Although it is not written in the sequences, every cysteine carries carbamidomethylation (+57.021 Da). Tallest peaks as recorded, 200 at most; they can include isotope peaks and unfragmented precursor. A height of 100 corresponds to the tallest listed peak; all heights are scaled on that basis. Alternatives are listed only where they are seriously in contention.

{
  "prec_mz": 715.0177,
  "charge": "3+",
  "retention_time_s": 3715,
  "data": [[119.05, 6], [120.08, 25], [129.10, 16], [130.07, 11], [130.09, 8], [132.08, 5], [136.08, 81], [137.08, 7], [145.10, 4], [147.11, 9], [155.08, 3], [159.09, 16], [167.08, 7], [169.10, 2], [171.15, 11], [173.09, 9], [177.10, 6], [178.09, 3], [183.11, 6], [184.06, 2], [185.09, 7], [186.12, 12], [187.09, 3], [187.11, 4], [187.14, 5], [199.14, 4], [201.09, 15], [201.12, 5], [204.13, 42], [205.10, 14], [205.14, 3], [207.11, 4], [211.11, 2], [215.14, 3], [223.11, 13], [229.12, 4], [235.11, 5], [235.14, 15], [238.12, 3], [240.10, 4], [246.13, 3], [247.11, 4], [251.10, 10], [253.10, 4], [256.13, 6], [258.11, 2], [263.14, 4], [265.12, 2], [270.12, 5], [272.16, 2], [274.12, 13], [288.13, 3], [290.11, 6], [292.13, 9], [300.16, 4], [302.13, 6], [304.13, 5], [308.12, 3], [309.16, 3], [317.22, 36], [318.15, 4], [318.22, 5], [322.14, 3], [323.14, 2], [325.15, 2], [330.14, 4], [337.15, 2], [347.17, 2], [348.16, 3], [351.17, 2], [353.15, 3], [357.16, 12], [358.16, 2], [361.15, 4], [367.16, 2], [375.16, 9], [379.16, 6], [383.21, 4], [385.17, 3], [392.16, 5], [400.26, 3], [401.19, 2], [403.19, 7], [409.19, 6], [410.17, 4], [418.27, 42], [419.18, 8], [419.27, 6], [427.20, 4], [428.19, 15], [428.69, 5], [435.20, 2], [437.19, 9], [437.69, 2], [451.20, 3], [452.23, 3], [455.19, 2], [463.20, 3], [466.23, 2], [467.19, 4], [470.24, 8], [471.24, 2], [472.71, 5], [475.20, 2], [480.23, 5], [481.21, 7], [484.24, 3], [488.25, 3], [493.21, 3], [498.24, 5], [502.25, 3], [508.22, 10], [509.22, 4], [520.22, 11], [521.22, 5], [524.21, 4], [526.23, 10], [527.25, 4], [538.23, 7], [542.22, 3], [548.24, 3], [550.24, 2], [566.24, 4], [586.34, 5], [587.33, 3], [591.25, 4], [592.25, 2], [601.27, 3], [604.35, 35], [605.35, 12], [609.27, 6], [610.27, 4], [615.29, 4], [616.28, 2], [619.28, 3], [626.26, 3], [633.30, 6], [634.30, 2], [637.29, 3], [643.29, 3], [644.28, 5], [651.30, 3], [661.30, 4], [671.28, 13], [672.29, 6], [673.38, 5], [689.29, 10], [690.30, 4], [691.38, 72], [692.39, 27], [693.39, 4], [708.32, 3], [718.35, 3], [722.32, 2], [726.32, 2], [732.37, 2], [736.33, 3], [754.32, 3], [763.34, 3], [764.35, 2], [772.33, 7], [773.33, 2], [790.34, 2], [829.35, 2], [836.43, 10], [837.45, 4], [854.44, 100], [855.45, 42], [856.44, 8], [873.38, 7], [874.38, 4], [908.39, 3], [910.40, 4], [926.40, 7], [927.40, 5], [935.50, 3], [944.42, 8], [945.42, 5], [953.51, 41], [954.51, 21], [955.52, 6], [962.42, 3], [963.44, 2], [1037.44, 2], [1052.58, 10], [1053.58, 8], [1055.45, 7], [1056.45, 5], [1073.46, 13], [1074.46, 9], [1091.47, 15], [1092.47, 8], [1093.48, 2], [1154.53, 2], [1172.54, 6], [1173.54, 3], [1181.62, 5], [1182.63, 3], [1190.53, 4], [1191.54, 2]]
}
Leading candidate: FGSYAYTTAEVVYSWTLGK
Estimated probability: 99%
Chemical formula: C102H143N21O30
Precursor error: +0.1 ppm
Share of listed intensity explained: 72%
Bond coverage: 16 of 18
Protein's organism: Homo sapiens
Observed mass: 2142.031 Da
Peak annotations:
147.11: y1
204.13: y2
317.22: y3
418.27: y4
604.35: y5
691.38: y6
854.44: y7
953.51: y8
1052.58: y9
1181.62: y10
205.10: b2
292.13: b3
455.19: b4
526.23: b5
689.29: b6
790.34: b7
962.42: b9
1091.47: b10
1190.53: b11
129.10: y1-H2O
130.09: y1-NH3
186.12: y2-H2O
187.11: y2-NH3
400.26: y4-H2O
201.12: y4-NH3++
586.34: y5-H2O
836.43: y7-H2O
935.50: y8-H2O
187.09: b2-H2O
274.12: b3-H2O
508.22: b5-H2O
671.28: b6-H2O
772.33: b7-H2O
873.38: b8-H2O
944.42: b9-H2O
1073.46: b10-H2O
177.10: a2
427.20: a4
498.24: a5
661.30: a6
145.10: int TA-CO
155.08: int TA-H2O
171.15: int VV-CO
173.09: int TA
187.14: int TL-CO
199.14: int VV
201.09: int AE
207.11: int YA-CO
211.11: int EV-H2O
215.14: int TL
223.11: int SY-CO
229.12: int EV
235.11: int YA
235.14: int VY-CO
247.11: int YT-H2O
251.10: int SY
263.14: int VY
265.12: int YT
270.12: int WT-H2O
272.16: int TLG
288.13: int WT
290.11: int GSY-H2O
300.16: int AEV
302.13: int TAE
304.13: int SYA-H2O
308.12: int GSY
322.14: int SYA
379.16: int GSYA
403.19: int TTAE
488.25: int SWTL
538.23: int YSWT
120.08: F immonium
136.08: Y immonium
159.09: W immonium
137.08: Y immonium isotope
205.14: y2 isotope
318.22: y3 isotope
419.27: y4 isotope
509.22: b5-H2O isotope
605.35: y5 isotope
672.29: b6-H2O isotope
690.30: b6 isotope
692.39: y6 isotope
693.39: y6 2nd isotope
773.33: b7-H2O isotope
855.45: y7 isotope
874.38: b8-H2O isotope
945.42: b9-H2O isotope
954.51: y8 isotope
955.52: y8 2nd isotope
1053.58: y9 isotope
1074.46: b10-H2O isotope
1092.47: b10 isotope
1093.48: b10 2nd isotope
1182.63: y10 isotope

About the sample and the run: Sample: Homo sapiens. Protease for the digest: trypsin. How were the ions fragmented? By HCD.